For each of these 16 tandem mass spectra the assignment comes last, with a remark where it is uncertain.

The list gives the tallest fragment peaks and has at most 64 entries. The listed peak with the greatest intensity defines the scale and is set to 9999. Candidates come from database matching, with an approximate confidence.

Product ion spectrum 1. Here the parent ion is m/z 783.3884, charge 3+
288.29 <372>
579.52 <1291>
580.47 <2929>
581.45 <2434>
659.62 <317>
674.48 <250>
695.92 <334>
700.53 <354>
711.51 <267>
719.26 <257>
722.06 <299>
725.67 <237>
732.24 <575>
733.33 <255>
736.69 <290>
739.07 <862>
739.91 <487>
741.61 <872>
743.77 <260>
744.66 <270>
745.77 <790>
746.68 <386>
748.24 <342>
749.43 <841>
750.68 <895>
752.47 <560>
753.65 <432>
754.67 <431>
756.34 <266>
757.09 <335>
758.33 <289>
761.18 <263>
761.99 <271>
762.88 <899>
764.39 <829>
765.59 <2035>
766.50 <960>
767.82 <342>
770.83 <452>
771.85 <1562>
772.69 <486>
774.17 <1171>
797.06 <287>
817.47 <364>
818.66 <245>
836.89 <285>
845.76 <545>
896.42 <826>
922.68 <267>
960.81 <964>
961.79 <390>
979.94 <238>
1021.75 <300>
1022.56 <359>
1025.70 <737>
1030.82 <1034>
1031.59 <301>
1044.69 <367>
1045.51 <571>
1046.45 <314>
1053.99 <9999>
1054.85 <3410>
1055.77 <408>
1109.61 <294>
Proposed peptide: LQGEETLTSEN(deam)M(ox)KEPLQDIR
Match confidence: 0.20
Other contenders: LQGEETLTSENM(ox)KEPLQDIR as its M+1 isotope, 0.15; none of these, 0.65
Fragment matches under the best match:
- y2, 288.29
- y6, 741.61
- y12^2+, 739.07
- y15^2+, 896.42
- y16^2+, 960.81
- y17^2+, 1025.70
- y18^2+, 1053.99
- b18^2+, 1030.82

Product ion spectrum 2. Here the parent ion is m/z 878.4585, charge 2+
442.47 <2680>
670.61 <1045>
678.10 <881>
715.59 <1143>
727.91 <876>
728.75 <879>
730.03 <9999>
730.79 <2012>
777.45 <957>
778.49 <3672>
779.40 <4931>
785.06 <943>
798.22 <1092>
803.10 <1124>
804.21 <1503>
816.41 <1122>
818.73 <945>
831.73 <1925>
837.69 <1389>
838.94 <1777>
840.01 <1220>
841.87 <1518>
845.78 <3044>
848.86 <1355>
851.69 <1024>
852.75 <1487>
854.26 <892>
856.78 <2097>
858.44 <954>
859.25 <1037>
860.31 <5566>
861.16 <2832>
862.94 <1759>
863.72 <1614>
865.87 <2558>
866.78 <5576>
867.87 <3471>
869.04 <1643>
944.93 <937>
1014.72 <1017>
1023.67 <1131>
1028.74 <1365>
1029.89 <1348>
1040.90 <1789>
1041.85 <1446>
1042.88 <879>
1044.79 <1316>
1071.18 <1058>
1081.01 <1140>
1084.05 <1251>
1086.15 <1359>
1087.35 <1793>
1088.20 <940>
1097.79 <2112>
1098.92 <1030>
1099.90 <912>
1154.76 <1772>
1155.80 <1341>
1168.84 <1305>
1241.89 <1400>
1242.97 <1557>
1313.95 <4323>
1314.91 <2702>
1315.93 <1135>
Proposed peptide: DSVVLSGGPSWEVPLGR as its M+1 isotope
Match confidence: 0.99
Elemental formula: C78H123N21O25
Cleavages seen: 8 of 16
Fragment matches:
- y4, 442.47
- y6, 670.61
- y7, 856.78
- y9, 1040.90
- y10, 1097.79
- y11, 1154.76
- y12, 1241.89
- y13^2+, 678.10
- b8, 715.59
- b13, 1313.95
- y9 iso1, 1041.85
- y10 iso1, 1098.92
- y11 iso1, 1155.80
- b13 iso1, 1314.91

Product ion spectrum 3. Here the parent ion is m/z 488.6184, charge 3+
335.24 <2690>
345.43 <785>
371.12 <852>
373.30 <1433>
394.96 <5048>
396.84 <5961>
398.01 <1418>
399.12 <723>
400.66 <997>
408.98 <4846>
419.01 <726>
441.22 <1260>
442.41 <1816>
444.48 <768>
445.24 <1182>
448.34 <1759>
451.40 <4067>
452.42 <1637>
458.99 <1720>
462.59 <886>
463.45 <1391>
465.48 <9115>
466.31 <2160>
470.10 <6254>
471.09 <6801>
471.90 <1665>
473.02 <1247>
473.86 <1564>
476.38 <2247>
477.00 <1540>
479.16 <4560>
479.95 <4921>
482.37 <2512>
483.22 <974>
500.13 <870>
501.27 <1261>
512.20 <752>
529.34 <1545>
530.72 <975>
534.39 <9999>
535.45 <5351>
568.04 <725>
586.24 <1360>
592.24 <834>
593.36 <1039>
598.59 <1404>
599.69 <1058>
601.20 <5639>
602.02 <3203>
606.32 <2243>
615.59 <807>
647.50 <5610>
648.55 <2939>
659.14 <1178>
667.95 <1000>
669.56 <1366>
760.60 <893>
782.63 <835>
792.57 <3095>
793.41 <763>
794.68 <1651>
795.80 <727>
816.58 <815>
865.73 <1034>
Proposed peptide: KRELAAFLAQTSK as its M+1 isotope
Match confidence: 0.99
Elemental formula: C65H111N19O19
Cleavages seen: 8 of 12
Fragment matches:
- y3, 335.24
- y4, 463.45
- y5, 534.39
- y6, 647.50
- y12^2+, 667.95
- b5, 598.59
- b6, 669.56
- b7, 816.58
- b7^2+, 408.98
- b8^2+, 465.48
- b11^2+, 615.59
- b12^2+ or y12-H2O^2+, 659.14
- y6 iso1, 648.55

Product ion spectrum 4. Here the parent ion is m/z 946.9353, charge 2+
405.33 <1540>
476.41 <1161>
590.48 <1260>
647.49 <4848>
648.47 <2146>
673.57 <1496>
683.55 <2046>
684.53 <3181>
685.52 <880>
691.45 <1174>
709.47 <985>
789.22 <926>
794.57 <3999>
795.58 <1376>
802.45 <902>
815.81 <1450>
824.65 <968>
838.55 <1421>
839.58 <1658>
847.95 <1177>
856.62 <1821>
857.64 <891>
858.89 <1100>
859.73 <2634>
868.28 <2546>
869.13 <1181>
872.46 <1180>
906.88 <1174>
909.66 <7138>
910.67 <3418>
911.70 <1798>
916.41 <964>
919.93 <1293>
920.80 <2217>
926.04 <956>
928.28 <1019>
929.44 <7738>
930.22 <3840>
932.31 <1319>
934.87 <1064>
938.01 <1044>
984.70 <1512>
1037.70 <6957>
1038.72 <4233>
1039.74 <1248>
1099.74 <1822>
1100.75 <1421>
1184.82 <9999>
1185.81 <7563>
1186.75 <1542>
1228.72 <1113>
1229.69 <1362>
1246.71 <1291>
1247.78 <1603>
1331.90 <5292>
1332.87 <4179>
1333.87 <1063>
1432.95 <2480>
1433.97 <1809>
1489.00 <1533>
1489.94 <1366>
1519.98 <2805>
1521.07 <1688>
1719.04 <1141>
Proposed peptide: ASSQSTFFQDFGNAMVR
Match confidence: 0.99
Elemental formula: C82H121N23O27S
Cleavages seen: 14 of 16
Fragment matches:
- y3, 405.33
- y4, 476.41
- y5, 590.48
- y6, 647.49
- y7, 794.57
- y8, 909.66
- y9, 1037.70
- y10, 1184.82
- y11, 1331.90
- y12, 1432.95
- y13, 1519.98
- y14^2+, 824.65
- y15^2+, 868.28
- b7, 709.47
- b8, 856.62
- b9, 984.70
- b10, 1099.74
- b11, 1246.71
- b14, 1489.00
- b16, 1719.04
- b7-H2O, 691.45
- b8-H2O, 838.55
- b8-NH3, 839.58
- b11-H2O, 1228.72
- b11-NH3, 1229.69
- p-H2O^2+, 938.01
- y6 iso1, 648.47
- y7 iso1, 795.58
- b8 iso1, 857.64
- y8 iso1, 910.67
- y9 iso1, 1038.72
- b10 iso1, 1100.75
- y10 iso1, 1185.81
- y11 iso1, 1332.87
- y12 iso1, 1433.97
- b14 iso1, 1489.94
- y13 iso1, 1521.07

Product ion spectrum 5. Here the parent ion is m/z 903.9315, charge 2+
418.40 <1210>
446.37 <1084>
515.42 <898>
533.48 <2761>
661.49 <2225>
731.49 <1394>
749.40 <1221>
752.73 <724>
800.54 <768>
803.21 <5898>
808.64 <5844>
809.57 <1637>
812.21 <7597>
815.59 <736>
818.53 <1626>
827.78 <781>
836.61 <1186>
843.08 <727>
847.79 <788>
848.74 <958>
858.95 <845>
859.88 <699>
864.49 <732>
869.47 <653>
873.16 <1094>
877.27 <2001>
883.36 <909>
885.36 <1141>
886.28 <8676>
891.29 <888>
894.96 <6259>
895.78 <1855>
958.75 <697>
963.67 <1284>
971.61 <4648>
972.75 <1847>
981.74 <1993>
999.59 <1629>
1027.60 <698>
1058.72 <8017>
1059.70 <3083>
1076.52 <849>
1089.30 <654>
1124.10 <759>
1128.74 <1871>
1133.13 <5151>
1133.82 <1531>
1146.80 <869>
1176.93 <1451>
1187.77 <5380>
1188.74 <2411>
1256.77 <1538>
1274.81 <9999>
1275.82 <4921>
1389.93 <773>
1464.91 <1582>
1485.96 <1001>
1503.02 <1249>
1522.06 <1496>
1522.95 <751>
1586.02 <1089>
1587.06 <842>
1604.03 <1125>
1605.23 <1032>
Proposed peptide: LATGW(kyn)SESYFQDLTGK
Match confidence: 0.90
Elemental formula: C81H119N19O28
Cleavages seen: 11 of 15
Fragment matches:
- y4, 418.40
- y6, 661.49
- y7, 808.64
- y8, 971.61
- y9, 1058.72
- y10, 1187.77
- y11, 1274.81
- y12, 1464.91
- y14^2+, 812.21
- y15^2+, 847.79
- b7, 749.40
- b8, 836.61
- b9, 999.59
- b10, 1146.80
- b12, 1389.93
- b14, 1604.03
- y13-H2O^2+, 752.73
- y14-H2O^2+, 803.21
- b5-H2O, 515.42
- b7-H2O, 731.49
- b8-H2O, 818.53
- b10-H2O, 1128.74
- y5 or b5, 533.48
- b11-H2O or y11-H2O, 1256.77
- p-H2O^2+, 894.96
- y7 iso1, 809.57
- y8 iso1, 972.75
- y9 iso1, 1059.70
- y10 iso1, 1188.74
- y11 iso1, 1275.82
- b14 iso1, 1605.23

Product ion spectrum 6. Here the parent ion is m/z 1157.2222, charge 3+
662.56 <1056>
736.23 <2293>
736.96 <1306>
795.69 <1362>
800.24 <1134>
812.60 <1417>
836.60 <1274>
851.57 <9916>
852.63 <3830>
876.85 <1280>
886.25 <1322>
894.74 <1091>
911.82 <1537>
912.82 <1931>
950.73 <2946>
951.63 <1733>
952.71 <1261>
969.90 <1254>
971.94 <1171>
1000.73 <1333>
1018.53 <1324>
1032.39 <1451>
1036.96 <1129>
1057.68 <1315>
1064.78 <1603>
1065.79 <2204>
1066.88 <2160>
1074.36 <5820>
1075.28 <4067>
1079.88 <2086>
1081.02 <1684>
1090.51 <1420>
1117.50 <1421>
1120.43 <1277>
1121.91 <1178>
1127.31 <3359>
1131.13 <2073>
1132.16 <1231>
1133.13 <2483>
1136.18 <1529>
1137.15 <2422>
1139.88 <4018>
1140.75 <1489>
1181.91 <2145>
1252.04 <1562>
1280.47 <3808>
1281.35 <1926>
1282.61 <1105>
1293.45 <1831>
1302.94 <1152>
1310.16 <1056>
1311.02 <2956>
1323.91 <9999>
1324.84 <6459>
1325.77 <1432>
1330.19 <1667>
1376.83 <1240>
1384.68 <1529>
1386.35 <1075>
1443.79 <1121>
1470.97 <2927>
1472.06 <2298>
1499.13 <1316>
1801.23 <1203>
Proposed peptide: QTELLNIVGNVEEDM(ox)VAQFPFEVPEEYASR
Match confidence: 0.90
Elemental formula: C153H233N37O53S
Cleavages seen: 12 of 29
Fragment matches:
- y7, 851.57
- y8, 950.73
- y9, 1079.88
- y11, 1323.91
- y11^2+, 662.56
- y12, 1470.97
- y12^2+, 736.23
- y13^2+, 800.24
- y22^2+, 1280.47
- y24^2+, 1386.35
- b7, 812.60
- b8, 911.82
- b11, 1181.91
- b12, 1311.02
- b16, 1801.23
- b18^2+, 1000.73
- b19^2+, 1074.36
- b7-NH3, 795.69
- b8-NH3, 894.74
- b10-H2O, 1064.78
- y21^2+ or b22-H2O^2+, 1252.04
- y7 iso1, 852.63
- y8 iso1, 951.63
- y11 iso1, 1324.84
- y12 iso1, 1472.06

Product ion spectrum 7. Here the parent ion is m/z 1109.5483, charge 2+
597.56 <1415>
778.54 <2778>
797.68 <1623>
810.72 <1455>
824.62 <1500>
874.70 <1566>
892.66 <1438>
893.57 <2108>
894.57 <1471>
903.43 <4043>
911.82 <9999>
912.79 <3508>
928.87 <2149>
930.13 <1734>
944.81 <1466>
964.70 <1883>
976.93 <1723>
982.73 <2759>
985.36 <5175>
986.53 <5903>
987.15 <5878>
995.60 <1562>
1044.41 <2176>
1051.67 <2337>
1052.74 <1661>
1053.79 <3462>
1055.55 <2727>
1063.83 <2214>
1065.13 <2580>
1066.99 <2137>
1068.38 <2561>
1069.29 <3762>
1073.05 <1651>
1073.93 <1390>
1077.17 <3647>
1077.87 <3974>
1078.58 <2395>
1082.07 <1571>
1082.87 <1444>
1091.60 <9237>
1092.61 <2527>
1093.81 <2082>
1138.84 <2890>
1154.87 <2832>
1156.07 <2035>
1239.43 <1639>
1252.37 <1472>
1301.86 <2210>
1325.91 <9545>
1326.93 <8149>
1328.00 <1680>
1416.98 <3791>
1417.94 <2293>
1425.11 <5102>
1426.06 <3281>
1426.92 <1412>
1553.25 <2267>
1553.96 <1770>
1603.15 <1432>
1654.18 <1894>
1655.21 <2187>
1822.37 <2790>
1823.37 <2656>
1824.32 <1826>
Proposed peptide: FTM(ox)PATQVGNTAANSISSYIK as its M+1 isotope
Match confidence: 0.95
Elemental formula: C96H153N25O33S
Cleavages seen: 9 of 20
Fragment matches:
- y5, 597.56
- y7, 797.68
- y9, 982.73
- y10, 1053.79
- y11, 1154.87
- y13, 1325.91
- y14, 1425.11
- y16, 1654.18
- y19^2+, 985.36
- b8, 892.66
- b10, 1063.83
- y9-H2O, 964.70
- b8-H2O, 874.70
- y8 or y18^2+, 911.82
- y13 iso1, 1326.93
- y14 iso1, 1426.06
- y16 iso1, 1655.21

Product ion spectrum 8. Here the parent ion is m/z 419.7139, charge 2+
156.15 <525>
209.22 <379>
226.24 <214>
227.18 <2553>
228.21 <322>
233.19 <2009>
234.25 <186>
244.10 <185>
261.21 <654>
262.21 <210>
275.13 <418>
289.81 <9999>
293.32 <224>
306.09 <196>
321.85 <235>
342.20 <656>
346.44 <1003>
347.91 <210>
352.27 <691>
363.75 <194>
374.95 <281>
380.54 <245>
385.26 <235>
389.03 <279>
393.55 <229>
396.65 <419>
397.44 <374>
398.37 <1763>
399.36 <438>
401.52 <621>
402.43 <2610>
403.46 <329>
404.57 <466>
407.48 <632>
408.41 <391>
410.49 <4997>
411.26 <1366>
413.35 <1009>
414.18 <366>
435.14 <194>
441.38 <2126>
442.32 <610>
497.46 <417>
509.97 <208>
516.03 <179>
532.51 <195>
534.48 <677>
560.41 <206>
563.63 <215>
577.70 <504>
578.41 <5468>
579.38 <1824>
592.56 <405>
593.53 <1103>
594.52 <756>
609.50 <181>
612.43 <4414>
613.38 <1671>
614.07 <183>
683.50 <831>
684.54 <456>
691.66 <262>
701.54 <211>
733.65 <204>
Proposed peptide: FLHVDAH
Match confidence: 0.99
Elemental formula: C39H55N11O10
Cleavages seen: 6 of 6
Fragment matches:
- y1, 156.15
- y2, 227.18
- y3, 342.20
- y4, 441.38
- y5, 578.41
- y5^2+, 289.81
- y6^2+, 346.44
- b2, 261.21
- b3, 398.37
- b4, 497.46
- b5, 612.43
- b6, 683.50
- y2-H2O, 209.22
- y5-H2O, 560.41
- a2, 233.19
- p-H2O^2+, 410.49
- b3 iso1, 399.36
- y4 iso1, 442.32
- y5 iso1, 579.38
- b5 iso1, 613.38
- b6 iso1, 684.54

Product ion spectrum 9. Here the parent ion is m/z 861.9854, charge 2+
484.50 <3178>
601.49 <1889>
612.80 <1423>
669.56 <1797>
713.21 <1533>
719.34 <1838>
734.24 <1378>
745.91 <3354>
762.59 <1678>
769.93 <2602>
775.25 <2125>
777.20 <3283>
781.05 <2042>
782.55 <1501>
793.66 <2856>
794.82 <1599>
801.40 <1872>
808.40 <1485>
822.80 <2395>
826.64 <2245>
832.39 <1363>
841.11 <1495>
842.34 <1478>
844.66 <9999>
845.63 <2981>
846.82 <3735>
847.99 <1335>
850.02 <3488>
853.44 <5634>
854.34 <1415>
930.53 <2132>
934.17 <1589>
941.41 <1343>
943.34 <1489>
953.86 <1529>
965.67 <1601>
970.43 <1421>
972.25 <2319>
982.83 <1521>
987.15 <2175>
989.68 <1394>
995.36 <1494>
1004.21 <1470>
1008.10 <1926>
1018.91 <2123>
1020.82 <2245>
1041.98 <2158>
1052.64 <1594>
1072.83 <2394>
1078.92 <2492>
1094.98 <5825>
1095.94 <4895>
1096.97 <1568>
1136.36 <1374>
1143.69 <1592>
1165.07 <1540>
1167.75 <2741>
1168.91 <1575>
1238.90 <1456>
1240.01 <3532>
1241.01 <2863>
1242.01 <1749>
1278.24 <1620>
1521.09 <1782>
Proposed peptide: not identified

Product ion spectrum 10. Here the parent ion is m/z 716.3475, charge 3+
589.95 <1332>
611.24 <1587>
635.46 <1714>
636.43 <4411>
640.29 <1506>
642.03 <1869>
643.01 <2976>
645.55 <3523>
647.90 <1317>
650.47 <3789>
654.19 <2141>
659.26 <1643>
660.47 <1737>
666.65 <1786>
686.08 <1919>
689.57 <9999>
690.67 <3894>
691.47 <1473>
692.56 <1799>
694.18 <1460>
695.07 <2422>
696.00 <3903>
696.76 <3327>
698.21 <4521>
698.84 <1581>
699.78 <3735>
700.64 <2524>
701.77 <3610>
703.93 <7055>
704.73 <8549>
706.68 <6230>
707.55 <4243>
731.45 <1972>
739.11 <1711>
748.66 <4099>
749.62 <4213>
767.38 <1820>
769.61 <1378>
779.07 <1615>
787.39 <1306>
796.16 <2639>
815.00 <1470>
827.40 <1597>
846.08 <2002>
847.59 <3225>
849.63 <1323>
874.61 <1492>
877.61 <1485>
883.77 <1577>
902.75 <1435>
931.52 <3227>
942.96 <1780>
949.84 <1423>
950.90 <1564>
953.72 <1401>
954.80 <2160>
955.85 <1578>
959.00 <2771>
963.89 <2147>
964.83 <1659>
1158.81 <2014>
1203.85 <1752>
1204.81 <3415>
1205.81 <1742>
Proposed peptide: VMLIVNVASQC(cam)GYTN(deam)DAYK
Match confidence: 0.15
Other contenders: VMLIVNVASQ(deam)C(cam)GYTNDAYK, 0.10; VMLIVNVASQC(cam)GYTNDAYK as its M+1 isotope, 0.10; none of these, 0.65
Fragment matches under the best match:
- y5, 611.24
- y11^2+, 654.19
- y12^2+, 689.57
- y15^2+, 846.08
- y16^2+, 902.75
- y17^2+, 959.00
- b7, 769.61

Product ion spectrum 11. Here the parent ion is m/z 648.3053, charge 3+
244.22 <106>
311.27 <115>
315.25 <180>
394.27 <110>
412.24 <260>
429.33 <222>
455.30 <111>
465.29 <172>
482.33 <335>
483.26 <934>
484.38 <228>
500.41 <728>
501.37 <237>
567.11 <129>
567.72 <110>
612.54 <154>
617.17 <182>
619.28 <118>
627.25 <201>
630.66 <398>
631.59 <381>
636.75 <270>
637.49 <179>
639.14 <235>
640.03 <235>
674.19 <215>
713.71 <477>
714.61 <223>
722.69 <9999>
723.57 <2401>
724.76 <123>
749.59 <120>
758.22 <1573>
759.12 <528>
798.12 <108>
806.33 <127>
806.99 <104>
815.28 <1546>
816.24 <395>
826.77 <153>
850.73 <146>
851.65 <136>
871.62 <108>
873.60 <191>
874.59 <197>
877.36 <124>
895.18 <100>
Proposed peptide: AGDANAPGGGTIENAPHGTVH
Match confidence: 0.45
Other contenders: AGDANAPGGGTLENAPHGTVH, 0.45
Fragment matches under the best match:
- y15^2+, 722.69
- y16^2+, 758.22
- b5, 429.33
- b5-NH3, 412.24
- b15-H2O^2+, 640.03
- y17^2+ or y8-NH3, 815.28

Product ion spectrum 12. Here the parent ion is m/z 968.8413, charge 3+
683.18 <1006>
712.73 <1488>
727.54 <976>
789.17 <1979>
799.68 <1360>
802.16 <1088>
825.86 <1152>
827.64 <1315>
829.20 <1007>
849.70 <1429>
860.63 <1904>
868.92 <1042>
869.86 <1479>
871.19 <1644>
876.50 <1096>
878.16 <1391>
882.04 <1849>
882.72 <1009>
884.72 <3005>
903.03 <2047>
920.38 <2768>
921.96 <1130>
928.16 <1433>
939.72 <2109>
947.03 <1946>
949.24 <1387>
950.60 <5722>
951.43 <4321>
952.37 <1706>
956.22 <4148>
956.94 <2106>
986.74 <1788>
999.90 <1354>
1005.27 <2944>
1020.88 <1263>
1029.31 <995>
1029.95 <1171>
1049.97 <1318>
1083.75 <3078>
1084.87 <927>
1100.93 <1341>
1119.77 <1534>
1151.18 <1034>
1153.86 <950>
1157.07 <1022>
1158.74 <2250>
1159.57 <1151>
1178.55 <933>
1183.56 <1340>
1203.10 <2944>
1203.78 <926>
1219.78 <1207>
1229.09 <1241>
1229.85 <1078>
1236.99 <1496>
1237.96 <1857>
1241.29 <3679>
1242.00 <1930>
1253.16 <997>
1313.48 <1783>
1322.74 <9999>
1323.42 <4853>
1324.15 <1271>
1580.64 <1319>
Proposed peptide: FIYDQDLAVAAVGSLQ(deam)ILPDYHWLR
Match confidence: 0.30
Other contenders: FIYDQDLAVAAVGSLQILPDYHWLR as its M+1 isotope, 0.15; FIYDQ(deam)DLAVAAVGSLQILPDYHWLR, 0.05; none of these, 0.50
Fragment matches under the best match:
- y14^2+, 849.70
- y15^2+, 884.72
- y20^2+, 1119.77
- y21^2+, 1183.56
- y22^2+, 1241.29
- y23^2+, 1322.74

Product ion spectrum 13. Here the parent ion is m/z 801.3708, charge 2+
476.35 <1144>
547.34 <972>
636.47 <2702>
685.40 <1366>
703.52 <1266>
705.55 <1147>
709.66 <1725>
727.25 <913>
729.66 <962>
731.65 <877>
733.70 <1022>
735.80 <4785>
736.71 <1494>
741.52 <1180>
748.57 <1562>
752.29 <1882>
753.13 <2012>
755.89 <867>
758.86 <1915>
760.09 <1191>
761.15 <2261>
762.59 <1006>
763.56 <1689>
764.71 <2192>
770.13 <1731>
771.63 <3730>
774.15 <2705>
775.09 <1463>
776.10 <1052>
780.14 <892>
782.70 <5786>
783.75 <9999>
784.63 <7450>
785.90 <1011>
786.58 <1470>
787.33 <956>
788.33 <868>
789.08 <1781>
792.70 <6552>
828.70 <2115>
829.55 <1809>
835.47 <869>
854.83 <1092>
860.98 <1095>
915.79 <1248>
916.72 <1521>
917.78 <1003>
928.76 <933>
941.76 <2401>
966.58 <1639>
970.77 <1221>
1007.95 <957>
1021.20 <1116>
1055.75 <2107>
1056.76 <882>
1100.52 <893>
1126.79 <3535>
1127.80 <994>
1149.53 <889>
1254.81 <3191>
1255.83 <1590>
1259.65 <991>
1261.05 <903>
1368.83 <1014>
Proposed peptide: HTGAGVLSM(ox)ANAGANTN
Match confidence: 0.40
Other contenders: none of these, 0.60
Fragment matches:
- y5, 476.35
- y6, 547.34
- y10, 966.58
- b7, 636.47
- b10, 941.76
- b11, 1055.75
- b12, 1126.79
- b14, 1254.81
- b15, 1368.83
- b16^2+, 735.80
- b8-H2O, 705.55
- p-H2O^2+, 792.70
- b11 iso1, 1056.76
- b12 iso1, 1127.80
- b14 iso1, 1255.83

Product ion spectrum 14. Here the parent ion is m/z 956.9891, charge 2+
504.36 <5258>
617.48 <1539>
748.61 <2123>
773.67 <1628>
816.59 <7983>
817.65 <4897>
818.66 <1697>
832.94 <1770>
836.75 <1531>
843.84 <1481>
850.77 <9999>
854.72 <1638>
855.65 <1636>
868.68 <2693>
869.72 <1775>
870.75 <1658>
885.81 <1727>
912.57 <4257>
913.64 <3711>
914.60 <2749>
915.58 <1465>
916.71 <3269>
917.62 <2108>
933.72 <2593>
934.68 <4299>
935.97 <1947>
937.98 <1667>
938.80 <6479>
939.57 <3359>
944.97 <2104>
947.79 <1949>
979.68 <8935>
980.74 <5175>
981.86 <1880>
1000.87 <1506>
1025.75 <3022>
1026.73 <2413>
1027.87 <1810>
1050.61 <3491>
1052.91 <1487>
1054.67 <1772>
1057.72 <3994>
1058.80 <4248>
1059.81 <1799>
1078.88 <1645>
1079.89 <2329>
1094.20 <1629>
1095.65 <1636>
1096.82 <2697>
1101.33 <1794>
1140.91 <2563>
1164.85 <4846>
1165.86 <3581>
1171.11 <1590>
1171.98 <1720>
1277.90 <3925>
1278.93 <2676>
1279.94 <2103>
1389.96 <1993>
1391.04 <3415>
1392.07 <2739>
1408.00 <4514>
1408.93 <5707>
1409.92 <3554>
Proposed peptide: TGSYLLLNAYPYFAYR as its M+1 isotope
Match confidence: 0.90
Elemental formula: C93H130N20O24
Cleavages seen: 6 of 15
Fragment matches:
- y6, 816.59
- y7, 979.68
- y8, 1050.61
- y9, 1164.85
- y10, 1277.90
- y11, 1391.04
- b7, 748.61
- b9, 933.72
- b10, 1096.82
- b5-H2O, 504.36
- b6-H2O, 617.48
- b10-H2O, 1078.88
- b10-NH3, 1079.89
- p-H2O^2+, 947.79
- y6 iso1, 817.65
- y7 iso1, 980.74
- y9 iso1, 1165.86
- y10 iso1, 1278.93
- y11 iso1, 1392.07

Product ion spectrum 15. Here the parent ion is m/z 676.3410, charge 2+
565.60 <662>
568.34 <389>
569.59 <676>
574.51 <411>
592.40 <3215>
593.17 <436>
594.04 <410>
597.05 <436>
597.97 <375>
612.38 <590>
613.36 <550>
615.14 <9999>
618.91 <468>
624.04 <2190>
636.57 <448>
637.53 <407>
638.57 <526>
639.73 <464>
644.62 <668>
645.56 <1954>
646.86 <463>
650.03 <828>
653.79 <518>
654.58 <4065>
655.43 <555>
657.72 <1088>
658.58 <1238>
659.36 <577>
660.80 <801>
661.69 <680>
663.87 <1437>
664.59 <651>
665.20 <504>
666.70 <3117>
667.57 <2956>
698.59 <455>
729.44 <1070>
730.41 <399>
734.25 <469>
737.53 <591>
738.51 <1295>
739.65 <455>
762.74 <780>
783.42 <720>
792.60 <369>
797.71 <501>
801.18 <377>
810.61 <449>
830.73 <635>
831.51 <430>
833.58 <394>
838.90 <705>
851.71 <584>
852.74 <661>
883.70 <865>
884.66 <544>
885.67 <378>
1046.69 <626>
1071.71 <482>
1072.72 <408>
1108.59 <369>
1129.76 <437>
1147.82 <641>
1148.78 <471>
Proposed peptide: VLNLEEGGAYTVS
Match confidence: 0.99
Elemental formula: C59H94N14O22
Cleavages seen: 5 of 12
Fragment matches:
- y7, 654.58
- b5, 569.59
- b6, 698.59
- b9, 883.70
- b10, 1046.69
- b11, 1147.82
- y7-H2O, 636.57
- b7-H2O, 737.53
- b7-NH3, 738.51
- b11-H2O, 1129.76
- y7 iso1, 655.43
- b7-NH3 iso1, 739.65
- b9 iso1, 884.66
- b11 iso1, 1148.78

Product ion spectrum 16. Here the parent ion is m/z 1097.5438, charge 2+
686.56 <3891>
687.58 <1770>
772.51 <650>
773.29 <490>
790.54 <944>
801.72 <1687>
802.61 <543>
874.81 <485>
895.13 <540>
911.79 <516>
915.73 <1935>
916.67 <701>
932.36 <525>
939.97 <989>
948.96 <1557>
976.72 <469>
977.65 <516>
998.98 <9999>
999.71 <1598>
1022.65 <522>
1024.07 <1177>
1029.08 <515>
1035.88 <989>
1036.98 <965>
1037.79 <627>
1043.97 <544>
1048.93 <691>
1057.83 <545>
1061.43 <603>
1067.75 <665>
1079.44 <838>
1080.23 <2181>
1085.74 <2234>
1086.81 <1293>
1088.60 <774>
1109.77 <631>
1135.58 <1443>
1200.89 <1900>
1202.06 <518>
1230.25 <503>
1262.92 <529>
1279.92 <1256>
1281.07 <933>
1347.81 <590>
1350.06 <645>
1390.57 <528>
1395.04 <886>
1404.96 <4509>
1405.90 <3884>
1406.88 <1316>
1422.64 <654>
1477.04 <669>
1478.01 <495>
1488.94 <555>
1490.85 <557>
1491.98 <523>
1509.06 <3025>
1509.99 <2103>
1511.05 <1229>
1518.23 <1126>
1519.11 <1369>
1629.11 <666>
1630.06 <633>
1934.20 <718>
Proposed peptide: YGLAGSQLGFDGINDPDIVSR
Match confidence: 0.90
Elemental formula: C96H148N26O33
Cleavages seen: 8 of 20
Fragment matches:
- y6, 686.56
- y7, 801.72
- y8, 915.73
- y10, 1085.74
- y11, 1200.89
- y12, 1347.81
- y13, 1404.96
- y14, 1518.23
- b8, 790.54
- b11, 1109.77
- b13, 1279.92
- b15, 1509.06
- y10-H2O, 1067.75
- y15-NH3, 1629.11
- b8-H2O, 772.51
- b10-H2O, 976.72
- b10-NH3, 977.65
- b13-NH3, 1262.92
- b15-H2O, 1490.85
- y6 iso1, 687.58
- y7 iso1, 802.61
- y8 iso1, 916.67
- y10 iso1, 1086.81
- y11 iso1, 1202.06
- b13 iso1, 1281.07
- y13 iso1, 1405.90
- b15 iso1, 1509.99
- y15-NH3 iso1, 1630.06

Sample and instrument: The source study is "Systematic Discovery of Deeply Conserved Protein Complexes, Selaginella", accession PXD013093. Derived from Selaginella moellendorffii. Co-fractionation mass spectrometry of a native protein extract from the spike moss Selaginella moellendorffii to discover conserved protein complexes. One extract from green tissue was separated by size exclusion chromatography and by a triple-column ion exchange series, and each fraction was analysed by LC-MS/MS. The proteins were cleaved with trypsin. The measurements were made on Orbitrap Fusion Lumos. Fragment masses are of low resolution, good to about 0.5 m/z.